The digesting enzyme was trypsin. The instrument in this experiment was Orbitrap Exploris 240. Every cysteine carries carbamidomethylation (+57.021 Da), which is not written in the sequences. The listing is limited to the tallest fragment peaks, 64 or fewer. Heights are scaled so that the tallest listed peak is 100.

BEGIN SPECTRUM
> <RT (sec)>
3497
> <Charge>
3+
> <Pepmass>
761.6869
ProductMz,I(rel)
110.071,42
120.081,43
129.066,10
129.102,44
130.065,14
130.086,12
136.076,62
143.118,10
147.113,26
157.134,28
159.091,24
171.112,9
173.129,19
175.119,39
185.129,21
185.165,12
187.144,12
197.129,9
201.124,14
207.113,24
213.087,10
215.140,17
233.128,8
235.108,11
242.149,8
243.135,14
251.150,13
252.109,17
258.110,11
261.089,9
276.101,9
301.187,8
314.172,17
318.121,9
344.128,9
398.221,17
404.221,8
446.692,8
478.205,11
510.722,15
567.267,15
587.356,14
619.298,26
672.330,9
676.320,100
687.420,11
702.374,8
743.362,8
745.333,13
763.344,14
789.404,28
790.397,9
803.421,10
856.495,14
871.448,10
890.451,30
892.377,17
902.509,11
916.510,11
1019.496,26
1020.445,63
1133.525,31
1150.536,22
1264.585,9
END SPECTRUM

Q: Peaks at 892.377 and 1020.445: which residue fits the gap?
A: Peak-to-peak difference 128.068; matches glutamine (Q), residue mass 128.059.

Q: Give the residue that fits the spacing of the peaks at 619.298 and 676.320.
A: Measured gap 57.022 versus residue mass 57.021: a match to glycine (G).

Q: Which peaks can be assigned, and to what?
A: {"110.071": "imm(H)", "143.118": "internal LG-CO", "171.112": "internal LG", "175.119": "y1", "187.144": "internal TL-CO", "197.129": "internal TL-H2O", "215.140": "internal TL", "242.149": "internal QL", "252.109": "b2", "258.110": "internal EQ", "261.089": "internal ME", "318.121": "y2-NH3", "446.692": "b8 2+", "478.205": "b4", "510.722": "b9 2+", "567.267": "b10 2+", "619.298": "y5", "676.320": "y6", "745.333": "b7-H2O", "763.344": "b7", "789.404": "y7", "890.451": "y8", "892.377": "b8", "1019.496": "y9", "1020.445": "b9", "1133.525": "b10", "1150.536": "y10"}

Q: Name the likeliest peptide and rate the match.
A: NHPEPSTEQLMETLGGNLCR
Conf.: 0.99

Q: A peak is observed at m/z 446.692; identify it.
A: Peak at m/z 446.692, assigned b8 2+: the first 8 residues (NHPEPSTE), charge 2+.